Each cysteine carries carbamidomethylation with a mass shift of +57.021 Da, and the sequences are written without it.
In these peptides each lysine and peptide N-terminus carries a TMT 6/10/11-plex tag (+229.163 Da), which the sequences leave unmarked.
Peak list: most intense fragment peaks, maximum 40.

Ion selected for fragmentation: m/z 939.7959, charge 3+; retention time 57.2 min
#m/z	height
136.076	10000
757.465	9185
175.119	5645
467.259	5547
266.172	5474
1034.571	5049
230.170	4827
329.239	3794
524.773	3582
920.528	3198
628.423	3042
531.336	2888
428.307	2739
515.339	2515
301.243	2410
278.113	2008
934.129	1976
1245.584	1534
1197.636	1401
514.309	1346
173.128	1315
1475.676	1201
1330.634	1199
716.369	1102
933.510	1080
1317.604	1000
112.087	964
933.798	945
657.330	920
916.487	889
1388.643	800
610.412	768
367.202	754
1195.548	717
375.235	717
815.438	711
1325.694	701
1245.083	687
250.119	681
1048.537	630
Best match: VVSLEYNYQSAGNDDTVSDSLRR
ID confidence: 99%
Modifications: only the fixed ones; Formula: C116[13C]4H190N33[15N]O44; Error: -4.3 ppm; Intensity explained: 96%; From protein: Uncharacterized protein (Synpcc7942_0422, Q31R65); Position in protein: 99-121; Organism: Synechococcus elongatus; Observed mass: 2816.366 Da; Order taken from the database: S10-D14, T16-V17, S18-D19, S20-R22
Marked peaks:
136.076: Imm-Y
757.465: b5+
175.119: y1+
467.259: y8++
266.172: y4++
1034.571: b7+
230.170: intact tag
329.239: b1+
524.773: y9++
920.528: b6+
628.423: b4+
531.336: y4+
428.307: b2+
515.339: b3+
301.243: a1+
278.113: internal YN
934.129: p-NH3+++
1245.584: y22++ M+1
1197.636: b8+
514.309: y4-NH3+
1475.676: y14-NH3+
716.369: y6-NH3+
933.510: y8+
1317.604: y12-NH3+
112.087: Imm-R-NH3
933.798: p-H2O+++
916.487: y8-NH3+
1388.643: y13-NH3+
610.412: b4-H2O+
367.202: y6++
1195.548: y21++
815.438: y7-NH3+
1325.694: b9+
1245.083: y22++
250.119: internal YN-CO
1048.537: y9+

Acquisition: The analysed material came from Synechococcus elongatus PCC 7942 = FACHB-805. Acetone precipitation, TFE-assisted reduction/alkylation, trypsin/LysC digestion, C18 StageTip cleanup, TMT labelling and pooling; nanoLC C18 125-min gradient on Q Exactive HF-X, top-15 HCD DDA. Sample conditions: strain: PCC 7942; method: TMT labelling, nanoLC-MS/MS Q Exactive HF-X, HCD DDA; mixed conditions: uninduced, 2 h induced, 4 h induced degron system (3 replicates each). Proteolysis: trypsin.